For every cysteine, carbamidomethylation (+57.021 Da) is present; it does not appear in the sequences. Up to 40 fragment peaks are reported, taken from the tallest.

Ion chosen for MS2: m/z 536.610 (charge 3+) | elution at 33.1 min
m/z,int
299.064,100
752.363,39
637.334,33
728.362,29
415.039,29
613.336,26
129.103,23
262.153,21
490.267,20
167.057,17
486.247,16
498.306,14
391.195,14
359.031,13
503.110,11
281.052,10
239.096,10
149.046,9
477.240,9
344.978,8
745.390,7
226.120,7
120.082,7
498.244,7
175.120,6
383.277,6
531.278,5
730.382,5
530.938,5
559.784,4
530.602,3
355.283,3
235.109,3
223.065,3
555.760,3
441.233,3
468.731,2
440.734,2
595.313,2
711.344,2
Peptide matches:
#1 RLLDDDKDFVESR	very strong, 99%
PTMs: none
Molecular formula: C68H110N20O25
Calculated monoisotopic mass: 1606.7951 Da
Bond coverage: 10 of 12
From protein: AP-5 complex subunit mu-1 (AP5M1, Q9H0R1)
Species: Homo sapiens
Interpreted peaks: y6 752.363, y5 637.334, b6 728.362, b5 613.336, y2 262.153, y4 490.267, b8++ 486.247, b4 498.306, y3 391.195, b8-H2O++ 477.240, F immonium 120.082, y8++ 498.244, y1 175.120, b3 383.277, parent-NH3+++ isotope 531.278, parent-NH3+++ 530.938, b9++ 559.784, parent-H2O+++ 530.602, a3 355.283, y9++ 555.760, y7++ 440.734

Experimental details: The sample originates from Homo sapiens. Peptides were fragmented with HCD.